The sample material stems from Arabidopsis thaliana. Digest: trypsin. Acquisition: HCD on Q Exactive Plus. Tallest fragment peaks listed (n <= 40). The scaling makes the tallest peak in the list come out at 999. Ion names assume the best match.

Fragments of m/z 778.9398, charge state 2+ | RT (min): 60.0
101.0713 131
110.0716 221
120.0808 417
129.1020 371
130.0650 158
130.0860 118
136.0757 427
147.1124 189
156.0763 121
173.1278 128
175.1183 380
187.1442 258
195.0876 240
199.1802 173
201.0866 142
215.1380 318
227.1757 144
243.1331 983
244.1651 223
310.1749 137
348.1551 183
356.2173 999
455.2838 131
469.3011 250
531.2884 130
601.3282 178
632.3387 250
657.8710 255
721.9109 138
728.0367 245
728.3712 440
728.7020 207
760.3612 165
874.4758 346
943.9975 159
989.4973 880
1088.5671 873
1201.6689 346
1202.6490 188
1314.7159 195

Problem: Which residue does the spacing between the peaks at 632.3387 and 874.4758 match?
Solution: The interval measures 242.1371 and matches lysine (K) with a diglycine remnant of ubiquitin, residue mass 242.1379.

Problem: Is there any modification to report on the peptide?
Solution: Yes, as follows: a diglycine remnant of ubiquitin on K7.

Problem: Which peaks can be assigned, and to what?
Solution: 175.12 y1, 531.29 y4, 632.34 y5, 874.48 y6, 989.50 y7, 1088.57 y8, 601.33 y9 2+, 657.87 y10 2+, 243.13 b2, 356.22 b3, 469.30 b4, 215.14 a2, 199.18 internal LL-CO, 227.18 internal LL, 455.28 internal ELLV

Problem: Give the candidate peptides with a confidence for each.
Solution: IELLVDK[GG]TENLR [99%]

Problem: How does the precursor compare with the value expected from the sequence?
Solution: Theoretical m/z = 778.9358, thus error = +5.2 ppm.

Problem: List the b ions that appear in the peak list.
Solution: b2, b3 and b4.